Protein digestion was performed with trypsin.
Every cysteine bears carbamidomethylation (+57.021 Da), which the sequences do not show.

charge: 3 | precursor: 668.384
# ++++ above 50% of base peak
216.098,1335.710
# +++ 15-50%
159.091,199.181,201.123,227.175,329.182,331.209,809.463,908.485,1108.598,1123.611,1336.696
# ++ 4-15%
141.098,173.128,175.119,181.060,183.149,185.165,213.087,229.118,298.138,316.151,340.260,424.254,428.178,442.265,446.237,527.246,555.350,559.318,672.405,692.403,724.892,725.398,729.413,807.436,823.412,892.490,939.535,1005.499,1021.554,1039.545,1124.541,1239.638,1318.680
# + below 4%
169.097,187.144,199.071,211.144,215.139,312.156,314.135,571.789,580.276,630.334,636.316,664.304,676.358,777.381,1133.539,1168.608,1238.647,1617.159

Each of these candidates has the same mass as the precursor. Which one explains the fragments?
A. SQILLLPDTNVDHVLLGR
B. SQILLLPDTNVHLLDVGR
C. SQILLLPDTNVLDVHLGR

The answer is B. For the b and y ions, the match counts are 10 for A, 14 for B and 10 for C.

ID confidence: secure, 99%
Assignments:
1335.71,y12
216.10,b2
227.18,internal IL
809.46,y7
329.18,b3
331.21,y3
199.18,internal IL-CO
1123.61,y10
672.41,y6
442.27,b4
1318.68,y12-NH3
340.26,internal ILL
559.32,y5
724.89,y13²⁺
175.12,y1
446.24,y4
428.18,internal PDTN
213.09,internal PD
527.25,internal PDTNV
183.15,internal LP-CO
424.25,b4-H2O
555.35,b5
211.14,internal LP
1238.65,y11
199.07,b2-NH3
664.30,internal PDTNVH
312.16,b3-NH3
314.14,internal PDT
Probably mixed in: DISLTDYIQIR/2 at m/z 668.86, with b2 229.12, b3 316.15, y6 807.44, y7 908.49, y9 1108.60